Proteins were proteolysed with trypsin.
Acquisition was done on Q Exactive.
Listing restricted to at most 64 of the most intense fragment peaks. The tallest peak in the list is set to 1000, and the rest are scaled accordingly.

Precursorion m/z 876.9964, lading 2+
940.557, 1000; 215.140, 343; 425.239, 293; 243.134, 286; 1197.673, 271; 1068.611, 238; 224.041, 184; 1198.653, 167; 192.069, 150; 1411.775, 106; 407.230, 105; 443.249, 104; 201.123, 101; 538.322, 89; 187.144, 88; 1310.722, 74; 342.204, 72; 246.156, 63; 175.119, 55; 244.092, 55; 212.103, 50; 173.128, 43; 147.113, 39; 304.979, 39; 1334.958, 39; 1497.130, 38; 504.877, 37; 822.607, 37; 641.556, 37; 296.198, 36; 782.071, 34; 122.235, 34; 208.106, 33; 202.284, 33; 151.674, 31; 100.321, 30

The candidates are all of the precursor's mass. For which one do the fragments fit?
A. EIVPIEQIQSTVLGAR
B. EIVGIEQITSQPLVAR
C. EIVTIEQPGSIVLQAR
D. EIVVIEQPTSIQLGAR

C (EIVTIEQPGSIVLQAR).

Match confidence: very strong
Annotated peaks: VT-28 internal = 173.128, y1 = 175.119, VT internal = 201.123, a2 = 215.140, b2 = 243.134, y2 = 246.156, b3 = 342.204, b4-18 = 425.239, b4 = 443.249, b5-18 = 538.322, y9 = 940.557, y10 = 1068.611, y11 = 1197.673, y12 = 1310.722, y13 = 1411.775